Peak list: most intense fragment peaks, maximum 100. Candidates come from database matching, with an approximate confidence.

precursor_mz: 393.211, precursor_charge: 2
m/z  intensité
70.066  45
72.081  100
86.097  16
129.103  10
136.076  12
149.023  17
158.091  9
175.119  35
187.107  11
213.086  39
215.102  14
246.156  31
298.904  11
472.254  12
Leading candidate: VDVPEAR
Confidence in the match: 0.95
Modified residues: none
Molecular formula: C33H56N10O12
Theoretical neutral mass: 784.4079 Da
Precursor neutral mass: 784.407 Da
Assignments:
175.119 → y1
246.156 → y2
472.254 → y4
215.102 → b2
158.091 → y1-NH3
187.107 → a2
70.066 → imm. P
72.081 → imm. V

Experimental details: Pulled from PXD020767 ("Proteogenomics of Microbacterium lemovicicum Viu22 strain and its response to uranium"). Source species: Microbacterium sp. LEw-1055. Sample details: strain: Viu22. Digestion: trypsin. Instrument: Q Exactive HF.